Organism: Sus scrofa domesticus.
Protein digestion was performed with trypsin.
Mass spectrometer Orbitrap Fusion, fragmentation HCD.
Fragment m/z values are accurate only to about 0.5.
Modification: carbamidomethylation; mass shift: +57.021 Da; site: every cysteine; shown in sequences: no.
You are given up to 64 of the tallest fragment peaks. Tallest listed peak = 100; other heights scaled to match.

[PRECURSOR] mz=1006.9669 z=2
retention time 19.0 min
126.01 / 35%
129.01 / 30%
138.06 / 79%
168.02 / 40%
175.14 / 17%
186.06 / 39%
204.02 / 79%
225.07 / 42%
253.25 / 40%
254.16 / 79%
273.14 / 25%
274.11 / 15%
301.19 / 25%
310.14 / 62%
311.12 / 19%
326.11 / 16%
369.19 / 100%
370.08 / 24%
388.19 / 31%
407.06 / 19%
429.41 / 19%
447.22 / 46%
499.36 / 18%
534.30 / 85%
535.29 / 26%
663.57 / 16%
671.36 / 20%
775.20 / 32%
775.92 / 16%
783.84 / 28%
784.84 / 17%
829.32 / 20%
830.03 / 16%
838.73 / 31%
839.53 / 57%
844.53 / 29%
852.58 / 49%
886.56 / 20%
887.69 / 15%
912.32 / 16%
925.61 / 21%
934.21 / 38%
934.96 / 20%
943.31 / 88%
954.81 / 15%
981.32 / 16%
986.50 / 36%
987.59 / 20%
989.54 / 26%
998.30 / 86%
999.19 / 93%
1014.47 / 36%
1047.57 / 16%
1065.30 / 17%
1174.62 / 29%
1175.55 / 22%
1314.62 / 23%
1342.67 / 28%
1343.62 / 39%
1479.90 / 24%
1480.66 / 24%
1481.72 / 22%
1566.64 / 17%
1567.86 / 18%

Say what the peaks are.
y2 +YK 310.14
y3 +H 447.22
y4 +S 534.30
y5 +H 671.36
y7 +PA 839.53
b2 +RP 254.16
b3 +D 369.19
b7 886.56
b8 +Q 1014.47
b9 +C 1174.62
b11 +PA 1342.67
b13 +HS 1566.64
b13²⁺ 783.84
b14²⁺ +H 852.58
y12-NH3 1480.66
a11 1314.62
a1 or y1-H2O 129.01
precursor-H2O²⁺ 998.30
b3+i 370.08
y4+i 535.29
b9+i 1175.55
y12-NH3+i 1481.72

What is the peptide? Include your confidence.
1. RPDFCPLQCPAHSHYK, 99%

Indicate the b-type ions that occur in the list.
b2, b3, b7, b8, b9, b11, b13 and b14.

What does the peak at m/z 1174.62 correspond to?
The ion b9 accounts for m/z 1174.62: the first 9 residues (RPDFCPLQC), charge 1+.